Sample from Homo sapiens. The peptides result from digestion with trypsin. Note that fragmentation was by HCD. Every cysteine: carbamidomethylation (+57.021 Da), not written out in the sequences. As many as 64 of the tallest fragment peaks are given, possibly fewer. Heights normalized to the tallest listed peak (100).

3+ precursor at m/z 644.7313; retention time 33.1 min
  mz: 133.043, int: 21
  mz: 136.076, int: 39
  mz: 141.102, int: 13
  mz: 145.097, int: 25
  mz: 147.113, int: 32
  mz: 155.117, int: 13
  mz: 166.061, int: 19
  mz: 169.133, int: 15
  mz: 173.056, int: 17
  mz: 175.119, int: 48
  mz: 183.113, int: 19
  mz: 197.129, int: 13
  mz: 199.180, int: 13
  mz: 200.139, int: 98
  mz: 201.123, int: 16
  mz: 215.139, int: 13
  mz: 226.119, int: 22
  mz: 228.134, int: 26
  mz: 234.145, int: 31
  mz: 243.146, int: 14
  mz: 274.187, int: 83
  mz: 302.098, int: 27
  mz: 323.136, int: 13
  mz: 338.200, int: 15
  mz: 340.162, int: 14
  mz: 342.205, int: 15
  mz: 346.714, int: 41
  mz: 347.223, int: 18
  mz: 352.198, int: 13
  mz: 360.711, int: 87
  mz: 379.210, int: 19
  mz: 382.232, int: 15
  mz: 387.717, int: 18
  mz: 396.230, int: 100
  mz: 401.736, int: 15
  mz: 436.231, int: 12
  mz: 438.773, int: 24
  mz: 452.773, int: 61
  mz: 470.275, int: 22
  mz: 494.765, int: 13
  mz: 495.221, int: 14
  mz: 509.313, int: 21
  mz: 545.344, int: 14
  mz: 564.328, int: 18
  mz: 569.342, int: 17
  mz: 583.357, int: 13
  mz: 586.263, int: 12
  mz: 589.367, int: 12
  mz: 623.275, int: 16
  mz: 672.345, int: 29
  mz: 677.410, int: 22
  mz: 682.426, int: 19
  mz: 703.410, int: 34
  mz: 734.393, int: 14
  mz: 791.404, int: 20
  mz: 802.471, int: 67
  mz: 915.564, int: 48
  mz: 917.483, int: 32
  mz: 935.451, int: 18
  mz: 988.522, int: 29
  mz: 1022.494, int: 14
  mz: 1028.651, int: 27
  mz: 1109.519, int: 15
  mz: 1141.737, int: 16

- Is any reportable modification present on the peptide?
  No, there is none to report.

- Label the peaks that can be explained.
  147.113 → y1 +K
234.145 → y2 +S
347.223 → y3 +I
589.367 → y5 +NK
703.410 → y6 +N
802.471 → y7 +V
915.564 → y8 +L
1028.651 → y9 +I
1141.737 → y10 +L
228.134 → b2 +NL
470.275 → b4 +KN
583.357 → b5 +L
360.711 → b6²⁺ +H
396.230 → b7²⁺ +A
452.773 → b8²⁺ +L
509.313 → b9²⁺ +I
352.198 → b6-NH3²⁺
387.717 → b7-NH3²⁺
200.139 → a2
183.113 → int. IS-H2O
201.123 → int. IS
243.146 → int. KN
436.231 → int. NLHA

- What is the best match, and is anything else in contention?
  * NLKNLHALILVNNKISK	confident, 99%

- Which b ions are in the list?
  b2, b4, b5, b6, b7, b8 and b9.

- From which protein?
  Decorin (DCN, P07585), residues 103 to 119.